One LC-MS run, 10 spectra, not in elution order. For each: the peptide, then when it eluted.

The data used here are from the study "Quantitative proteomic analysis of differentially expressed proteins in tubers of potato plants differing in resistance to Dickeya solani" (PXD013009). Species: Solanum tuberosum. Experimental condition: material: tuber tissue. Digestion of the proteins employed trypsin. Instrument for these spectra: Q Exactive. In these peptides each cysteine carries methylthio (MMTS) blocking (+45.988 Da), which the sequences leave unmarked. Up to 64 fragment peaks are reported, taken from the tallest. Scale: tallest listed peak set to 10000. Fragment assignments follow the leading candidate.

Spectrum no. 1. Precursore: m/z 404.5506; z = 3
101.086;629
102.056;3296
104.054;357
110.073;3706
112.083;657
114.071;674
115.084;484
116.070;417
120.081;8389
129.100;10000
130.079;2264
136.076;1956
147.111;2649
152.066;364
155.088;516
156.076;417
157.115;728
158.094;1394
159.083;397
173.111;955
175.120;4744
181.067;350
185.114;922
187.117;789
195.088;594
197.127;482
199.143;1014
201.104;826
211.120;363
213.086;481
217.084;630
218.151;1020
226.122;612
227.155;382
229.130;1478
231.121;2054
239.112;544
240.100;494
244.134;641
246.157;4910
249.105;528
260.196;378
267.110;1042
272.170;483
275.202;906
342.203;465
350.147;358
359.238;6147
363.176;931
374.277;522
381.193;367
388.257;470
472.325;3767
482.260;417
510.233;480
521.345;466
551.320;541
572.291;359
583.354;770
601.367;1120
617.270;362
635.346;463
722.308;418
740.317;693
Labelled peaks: y1 +R 175.12 | y2 +A 246.16 | y3 +I 359.24 | y4 +L 472.33 | y5 +E 601.37 | b2 +DK 244.13 | b3 +H 381.19 | b4 +E 510.23 | b6 +TE 740.32 | y1-NH3 158.09 | y2-NH3 229.13 | y5-H2O 583.35 | b2-H2O 226.12 | b3-H2O 363.18 | b6-H2O 722.31 | imm(E) 102.06 | imm(H) 110.07
Proposed sequence: DKHETELIAR
Confidence in the match: 99%
Eluted at 26.1 min

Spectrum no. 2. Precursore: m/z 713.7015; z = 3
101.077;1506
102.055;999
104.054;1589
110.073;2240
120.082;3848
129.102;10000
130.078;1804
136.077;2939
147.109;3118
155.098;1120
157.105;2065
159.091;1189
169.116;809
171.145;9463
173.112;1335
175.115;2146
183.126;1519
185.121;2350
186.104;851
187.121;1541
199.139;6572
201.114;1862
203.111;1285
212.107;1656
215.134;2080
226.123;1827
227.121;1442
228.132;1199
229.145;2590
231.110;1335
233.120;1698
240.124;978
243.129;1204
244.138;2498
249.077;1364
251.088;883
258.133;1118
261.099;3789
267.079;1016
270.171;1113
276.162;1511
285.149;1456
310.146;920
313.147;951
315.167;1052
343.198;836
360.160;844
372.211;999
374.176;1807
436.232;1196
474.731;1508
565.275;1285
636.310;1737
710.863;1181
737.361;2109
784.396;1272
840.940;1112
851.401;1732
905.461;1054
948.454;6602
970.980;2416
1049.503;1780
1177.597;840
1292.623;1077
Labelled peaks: y3 +NFR 436.23 | y4 +E 565.28 | y5 +A 636.31 | y6 +T 737.36 | y7 +N 851.40 | y8 +P 948.45 | y8 2+ 474.73 | y9 +T 1049.50 | y10 +K 1177.60 | y11 +D 1292.62 | y12 2+ +K 710.86 | y13 2+ +F 784.40 | y14 2+ +L 840.94 | y15 2+ +E 905.46 | y16 2+ +M 970.98 | y5-NH3 2+ 310.15 | VME internal 360.16 | MEL internal 374.18 | imm(E) 102.06 | imm(M) 104.05 | imm(F) 120.08
Proposed sequence: VVMELFKDKTPNTAENFR
Confidence in the match: 99%
Eluted at 72.2 min

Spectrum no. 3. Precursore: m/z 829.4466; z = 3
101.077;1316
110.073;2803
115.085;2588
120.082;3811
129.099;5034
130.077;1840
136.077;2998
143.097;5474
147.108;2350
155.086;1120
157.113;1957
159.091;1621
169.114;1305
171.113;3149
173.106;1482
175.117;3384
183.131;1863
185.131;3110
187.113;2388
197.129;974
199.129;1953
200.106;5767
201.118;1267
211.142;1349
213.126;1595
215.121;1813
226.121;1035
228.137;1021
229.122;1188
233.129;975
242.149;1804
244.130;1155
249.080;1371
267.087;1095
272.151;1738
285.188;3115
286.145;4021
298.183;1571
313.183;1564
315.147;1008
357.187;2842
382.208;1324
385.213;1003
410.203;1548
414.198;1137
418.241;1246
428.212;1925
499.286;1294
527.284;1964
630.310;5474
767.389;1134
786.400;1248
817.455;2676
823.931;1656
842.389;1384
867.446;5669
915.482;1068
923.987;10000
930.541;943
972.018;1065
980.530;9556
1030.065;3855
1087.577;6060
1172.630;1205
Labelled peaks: y1 +R 175.12 | y5 630.31 | y7 +PD 842.39 | y14 2+ 767.39 | y15 2+ +I 823.93 | y16 2+ +S 867.45 | y17 2+ +I 923.99 | y18 2+ +I 980.53 | y19 2+ +V 1030.07 | y20 2+ +D 1087.58 | y22 2+ +GL 1172.63 | b3 +AAG 200.11 | b4 +L 313.18 | b5 +D 428.21 | b6 +V 527.28 | y17-NH3 2+ 915.48 | y18-NH3 2+ 972.02 | b5-H2O 410.20 | a2 115.09 | a6 499.29 | GL internal 171.11 | AGL internal 242.15 | NGPL internal 382.21 | imm(H) 110.07 | imm(F) 120.08
Proposed sequence: AAGLDVIISIRPGNGPLPDNHGFR
Confidence in the match: 99%
Eluted at 98.6 min

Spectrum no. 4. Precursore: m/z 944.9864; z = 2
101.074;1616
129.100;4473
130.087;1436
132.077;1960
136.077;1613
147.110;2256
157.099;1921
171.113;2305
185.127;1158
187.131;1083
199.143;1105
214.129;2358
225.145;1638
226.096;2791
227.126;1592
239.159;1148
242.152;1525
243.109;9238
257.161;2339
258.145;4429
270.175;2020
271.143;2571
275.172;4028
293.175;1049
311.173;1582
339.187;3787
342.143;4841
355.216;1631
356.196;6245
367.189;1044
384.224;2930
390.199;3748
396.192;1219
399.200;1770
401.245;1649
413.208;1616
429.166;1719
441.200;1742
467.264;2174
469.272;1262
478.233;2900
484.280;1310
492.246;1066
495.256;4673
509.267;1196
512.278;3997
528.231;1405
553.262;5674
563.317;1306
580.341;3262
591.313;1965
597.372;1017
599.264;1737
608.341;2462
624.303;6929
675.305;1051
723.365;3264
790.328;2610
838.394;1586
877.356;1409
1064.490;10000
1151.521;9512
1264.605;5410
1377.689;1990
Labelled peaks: y2 +QK 275.17 | y3 +D 390.20 | y4 +Y 553.26 | y5 +A 624.30 | y6 +V 723.37 | y7 +D 838.39 | y9 +PE 1064.49 | y10 +S 1151.52 | y11 +L 1264.61 | y12 +L 1377.69 | b2 +IG 171.11 | b4 +VN 384.22 | b5 +Q 512.28 | y1-NH3 130.09 | y2-H2O 257.16 | y2-NH3 258.15 | b5-NH3 495.26 | b6-NH3 608.34 | GV internal 157.10 | QL internal 242.15 | NQ internal 243.11 | GVNQ internal 399.20 | PEDV internal 441.20 | imm(Y) 136.08
Proposed sequence: IGVNQLLSPEDVAYDQK
Confidence in the match: 99%
Eluted at 90.9 min

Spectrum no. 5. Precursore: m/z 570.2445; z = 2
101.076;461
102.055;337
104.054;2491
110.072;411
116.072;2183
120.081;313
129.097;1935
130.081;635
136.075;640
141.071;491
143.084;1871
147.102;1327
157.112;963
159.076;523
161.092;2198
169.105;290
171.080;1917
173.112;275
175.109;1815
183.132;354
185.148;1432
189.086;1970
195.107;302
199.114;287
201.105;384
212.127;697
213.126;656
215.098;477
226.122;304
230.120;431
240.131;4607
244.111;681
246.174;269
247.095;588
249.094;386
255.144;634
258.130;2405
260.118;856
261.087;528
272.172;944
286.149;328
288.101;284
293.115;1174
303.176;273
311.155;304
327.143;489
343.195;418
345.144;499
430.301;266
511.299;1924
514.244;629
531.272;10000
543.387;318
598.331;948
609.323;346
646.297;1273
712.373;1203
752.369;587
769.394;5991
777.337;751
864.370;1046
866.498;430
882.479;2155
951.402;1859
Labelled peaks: y2 +QR 303.18 | y4 +PM 531.27 | y5 +D 646.30 | y6 +M 777.34 | y7 +S 864.37 | y8 +S 951.40 | b2 +ST 189.09 | y2-NH3 286.15 | y4-NH3 514.24 | b4-H2O 345.14 | a2 161.09 | imm(M) 104.05
Proposed sequence: STSSMDPMQR
Confidence in the match: 99%
Eluted at 34.0 min

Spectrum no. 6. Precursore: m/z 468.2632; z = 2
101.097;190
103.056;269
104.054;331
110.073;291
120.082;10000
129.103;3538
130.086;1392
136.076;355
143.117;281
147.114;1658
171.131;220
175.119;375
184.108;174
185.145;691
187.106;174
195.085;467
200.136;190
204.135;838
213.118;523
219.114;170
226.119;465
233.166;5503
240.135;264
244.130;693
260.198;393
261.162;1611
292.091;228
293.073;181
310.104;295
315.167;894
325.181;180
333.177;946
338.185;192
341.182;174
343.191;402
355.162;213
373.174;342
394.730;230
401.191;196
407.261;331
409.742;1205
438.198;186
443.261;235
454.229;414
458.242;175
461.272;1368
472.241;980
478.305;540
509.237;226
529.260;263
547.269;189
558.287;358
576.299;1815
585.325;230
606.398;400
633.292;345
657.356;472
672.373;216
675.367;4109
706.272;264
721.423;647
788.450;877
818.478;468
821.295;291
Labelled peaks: y1 +K 147.11 | y2 +G 204.14 | y3 +E 333.18 | y4 +K 461.27 | y5 +D 576.30 | y6 +V 675.37 | y6 2+ 338.19 | y7 +L 788.45 | y7 2+ 394.73 | b2 +FL 261.16 | y1-H2O 129.10 | y1-NH3 130.09 | y2-NH3 187.11 | y3-H2O 315.17 | y4-H2O 443.26 | y5-H2O 558.29 | y6-H2O 657.36 | a2 233.17 | DK internal 244.13 | DKE-H2O internal 355.16 | DKE internal 373.17 | VDKE internal 472.24 | imm(F) 120.08
Proposed sequence: FLVDKEGK
Confidence in the match: 99%
Probable co-eluting peptide: NPDKAFLK (2+), giving y2 260.20 | y4 478.31 | y5 606.40 | y6 721.42 | y7 818.48
Eluted at 28.5 min

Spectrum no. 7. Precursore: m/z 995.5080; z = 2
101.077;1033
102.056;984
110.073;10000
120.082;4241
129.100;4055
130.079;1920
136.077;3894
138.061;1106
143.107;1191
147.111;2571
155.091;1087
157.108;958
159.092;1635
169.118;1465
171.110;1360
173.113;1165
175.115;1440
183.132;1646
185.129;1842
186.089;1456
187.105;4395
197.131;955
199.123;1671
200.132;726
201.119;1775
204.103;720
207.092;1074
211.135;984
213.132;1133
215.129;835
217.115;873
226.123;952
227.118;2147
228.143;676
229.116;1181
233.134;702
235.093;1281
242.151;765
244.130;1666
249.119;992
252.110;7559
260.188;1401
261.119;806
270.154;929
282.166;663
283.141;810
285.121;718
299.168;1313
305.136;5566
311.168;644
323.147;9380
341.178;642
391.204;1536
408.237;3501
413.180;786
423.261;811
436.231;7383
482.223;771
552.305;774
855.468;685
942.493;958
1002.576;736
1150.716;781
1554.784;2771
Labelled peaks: y1 +K 147.11 | y3 +YI 423.26 | y4 +E 552.31 | y7 +GFV 855.47 | y8 +S 942.49 | y13 1554.78 | b2 +HN 252.11 | b3 +A 323.15 | b4 +I 436.23 | b3-H2O 305.14 | a4 408.24 | AI internal 185.13 | NA internal 186.09 | PEW internal 413.18 | imm(E) 102.06 | imm(H) 110.07 | imm(F) 120.08 | imm(Y) 136.08 | imm(W) 159.09
Proposed sequence: HNAIPEWSISGFVEYIK
Confidence in the match: 99%
Eluted at 121.9 min

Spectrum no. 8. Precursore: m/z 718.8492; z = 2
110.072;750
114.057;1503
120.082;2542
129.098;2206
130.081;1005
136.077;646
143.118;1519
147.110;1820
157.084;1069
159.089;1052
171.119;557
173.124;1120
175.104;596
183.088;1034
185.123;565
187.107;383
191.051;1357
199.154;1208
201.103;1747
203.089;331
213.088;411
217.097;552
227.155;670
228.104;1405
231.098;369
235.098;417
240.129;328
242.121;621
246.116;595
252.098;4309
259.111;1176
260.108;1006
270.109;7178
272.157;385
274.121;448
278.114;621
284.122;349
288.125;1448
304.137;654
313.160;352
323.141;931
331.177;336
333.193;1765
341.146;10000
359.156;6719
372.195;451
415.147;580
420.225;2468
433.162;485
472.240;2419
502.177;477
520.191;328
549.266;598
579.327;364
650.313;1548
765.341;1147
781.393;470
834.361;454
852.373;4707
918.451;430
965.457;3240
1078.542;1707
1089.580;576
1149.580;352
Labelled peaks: y2 +WK 333.19 | y3 +S 420.23 | y4 +E 549.27 | y5 +T 650.31 | y6 +D 765.34 | y7 +S 852.37 | y8 +I 965.46 | y9 +L 1078.54 | y10 +A 1149.58 | b1 +[+42.0106]-A 114.06 | b4 +SSA 359.16 | b5 +L 472.24 | y7-H2O 834.36 | b3-H2O 270.11 | b4-H2O 341.15 | TE-H2O internal 213.09 | TE internal 231.10 | SW internal 274.12
Proposed sequence: [+42.0106]-ASSALISDTESWK
Confidence in the match: 99%
Eluted at 93.2 min

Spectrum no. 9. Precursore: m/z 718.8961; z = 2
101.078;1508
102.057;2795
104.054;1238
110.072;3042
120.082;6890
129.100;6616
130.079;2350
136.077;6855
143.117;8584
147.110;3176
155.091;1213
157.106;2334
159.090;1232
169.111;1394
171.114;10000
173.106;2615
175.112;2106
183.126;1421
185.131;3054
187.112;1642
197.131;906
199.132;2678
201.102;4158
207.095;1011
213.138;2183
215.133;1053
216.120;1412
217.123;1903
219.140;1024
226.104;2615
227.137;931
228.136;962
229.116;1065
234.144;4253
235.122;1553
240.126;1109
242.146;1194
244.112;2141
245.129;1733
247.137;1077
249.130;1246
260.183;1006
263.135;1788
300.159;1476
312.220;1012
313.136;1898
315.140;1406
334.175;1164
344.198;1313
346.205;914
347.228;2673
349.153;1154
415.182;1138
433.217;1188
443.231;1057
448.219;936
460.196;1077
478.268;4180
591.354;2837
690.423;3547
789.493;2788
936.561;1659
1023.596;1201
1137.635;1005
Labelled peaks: y1 +K 147.11 | y2 +S 234.14 | y3 +L 347.23 | y4 +M 478.27 | y5 +I 591.35 | y6 +V 690.42 | y7 +V 789.49 | y8 +F 936.56 | y9 +S 1023.60 | y10 +N 1137.64 | b2 +VA 171.11 | b3 +E 300.16 | a2 143.12 | SFV internal 334.18 | VIM internal 344.20 | NSF internal 349.15 | NSFV internal 448.22 | imm(E) 102.06 | imm(M) 104.05 | imm(F) 120.08
Proposed sequence: VAENSFVVIMLSK
Confidence in the match: 99%
Eluted at 110.4 min

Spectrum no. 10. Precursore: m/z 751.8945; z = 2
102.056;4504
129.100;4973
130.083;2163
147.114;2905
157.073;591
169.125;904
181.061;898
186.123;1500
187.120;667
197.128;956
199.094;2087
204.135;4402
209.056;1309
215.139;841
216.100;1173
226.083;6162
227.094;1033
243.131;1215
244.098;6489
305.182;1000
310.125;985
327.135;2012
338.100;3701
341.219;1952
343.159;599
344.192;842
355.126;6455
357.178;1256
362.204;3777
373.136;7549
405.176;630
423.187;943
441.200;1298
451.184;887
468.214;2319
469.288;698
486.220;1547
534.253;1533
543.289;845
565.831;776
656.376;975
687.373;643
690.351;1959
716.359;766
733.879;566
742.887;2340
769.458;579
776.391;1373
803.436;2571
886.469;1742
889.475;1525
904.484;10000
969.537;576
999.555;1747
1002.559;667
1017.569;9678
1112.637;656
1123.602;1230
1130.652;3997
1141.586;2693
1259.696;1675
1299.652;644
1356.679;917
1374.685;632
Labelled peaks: y1 +K 147.11 | y2 +G 204.14 | y3 +T 305.18 | y4 +G 362.20 | y6 +GD 534.25 | y7 +R 690.35 | y8 +L 803.44 | y9 +T 904.48 | y10 +L 1017.57 | y11 +L 1130.65 | y11 2+ 565.83 | y12 +E 1259.70 | y13 2+ +N 687.37 | b3 +ENE 373.14 | b4 +L 486.22 | b8 969.54 | b10 +GD 1141.59 | b12 +GT 1299.65 | b13 +G 1356.68 | y2-H2O 186.12 | y4-H2O 344.19 | y9-H2O 886.47 | y10-H2O 999.56 | y11-H2O 1112.64 | b2-H2O 226.08 | b3-H2O 355.13 | b4-H2O 468.21 | a1 102.06 | a2 216.10 | p-H2O 2+ 742.89 | LT-H2O internal 197.13 | LT internal 215.14 | NEL internal 357.18
Proposed sequence: ENELLTLRGDGTGK
Confidence in the match: 99%
Eluted at 52.0 min